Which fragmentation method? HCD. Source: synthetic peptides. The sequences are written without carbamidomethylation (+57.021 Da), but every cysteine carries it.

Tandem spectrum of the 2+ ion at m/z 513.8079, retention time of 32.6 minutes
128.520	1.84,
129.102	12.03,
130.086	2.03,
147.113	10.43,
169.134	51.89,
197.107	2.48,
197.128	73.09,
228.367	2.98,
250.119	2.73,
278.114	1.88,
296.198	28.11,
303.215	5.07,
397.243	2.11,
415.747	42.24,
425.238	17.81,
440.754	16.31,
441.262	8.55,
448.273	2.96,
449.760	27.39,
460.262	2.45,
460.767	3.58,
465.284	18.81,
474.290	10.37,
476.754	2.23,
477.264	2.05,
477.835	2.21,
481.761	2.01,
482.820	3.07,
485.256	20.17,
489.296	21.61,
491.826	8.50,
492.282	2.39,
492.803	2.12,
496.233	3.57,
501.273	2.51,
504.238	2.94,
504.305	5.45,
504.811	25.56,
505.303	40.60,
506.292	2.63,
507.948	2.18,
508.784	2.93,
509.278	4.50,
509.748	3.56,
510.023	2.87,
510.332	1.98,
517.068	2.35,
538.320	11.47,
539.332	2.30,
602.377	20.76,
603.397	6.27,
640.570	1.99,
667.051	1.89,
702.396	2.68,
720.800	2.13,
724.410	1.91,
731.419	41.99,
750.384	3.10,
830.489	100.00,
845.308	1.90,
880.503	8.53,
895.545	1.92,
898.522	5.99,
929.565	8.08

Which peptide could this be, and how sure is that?
PVVELWRK - 99%

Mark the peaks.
{"y_1-H2O": 129.102, "y_1-NH3": 130.086, "y_1": 147.113, "a_2": 169.134, "b_2": 197.128, "b_3": 296.198, "y_2": 303.215, "a_4": 397.243, "y_6^2": 415.747, "b_4": 425.238, "b_7^2": 440.754, "y_7^2": 465.284, "y_3": 489.296, "precursor-H2O^2": 504.811, "precursor-NH3^2": 505.303, "a_5": 510.332, "b_5": 538.320, "y_4": 602.377, "b_6": 724.410, "y_5": 731.419, "y_6": 830.489, "b_7": 880.503, "y_7": 929.565}

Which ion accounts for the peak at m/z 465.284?
The ion y_7^2 accounts for m/z 465.284: the last 7 residues (VVELWRK), charge 2+.